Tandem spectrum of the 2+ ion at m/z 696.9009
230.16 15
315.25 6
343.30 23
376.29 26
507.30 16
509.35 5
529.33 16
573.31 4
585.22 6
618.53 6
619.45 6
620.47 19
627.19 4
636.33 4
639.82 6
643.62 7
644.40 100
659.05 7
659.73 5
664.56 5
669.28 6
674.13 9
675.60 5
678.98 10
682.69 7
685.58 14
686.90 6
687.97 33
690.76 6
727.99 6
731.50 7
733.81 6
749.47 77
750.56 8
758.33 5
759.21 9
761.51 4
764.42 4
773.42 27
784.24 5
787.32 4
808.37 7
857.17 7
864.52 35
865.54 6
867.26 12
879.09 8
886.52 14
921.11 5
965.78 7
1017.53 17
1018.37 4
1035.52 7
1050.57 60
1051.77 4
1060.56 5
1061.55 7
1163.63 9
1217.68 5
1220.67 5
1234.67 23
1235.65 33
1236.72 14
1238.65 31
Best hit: (+229.16)-LWDELMK(+229.16)
ID confidence: secure, 99%
Mods: a TMT 6/10/11-plex tag on the N-terminus and a TMT 6/10/11-plex tag on K7 | Elemental formula: C59[13C]8H107N11[15N]2O16S | Precursor mass error: -1.2 ppm | Backbone bonds with an ion: 6 of 6 | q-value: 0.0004 | Source protein: Leucine-rich repeat-containing protein 41 (LRRC41, Q15345) | Residues: 106-112 | Measured neutral mass: 1391.787 Da
Assigned peaks: a1 at 315.25; b1 at 343.30; y1 at 376.29; y2 at 507.30; b2 at 529.33; y3 at 620.47; b3 at 644.40; parent-H2O 2+ at 687.97; y4-H2O at 731.50; y4 at 749.47; y4 13C at 750.56; b4 at 773.42; y5 at 864.52; y5 13C at 865.54; b5 at 886.52; b6 at 1017.53; b6 13C at 1018.37; y6 at 1050.57

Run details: Species of origin: Homo sapiens. Sample conditions: fraction: 17. The protease used was trypsin. Fragment spectra were generated by CID and measured on Orbitrap Fusion Lumos. Fragments were measured at unit resolution, so match them within 0.5 m/z.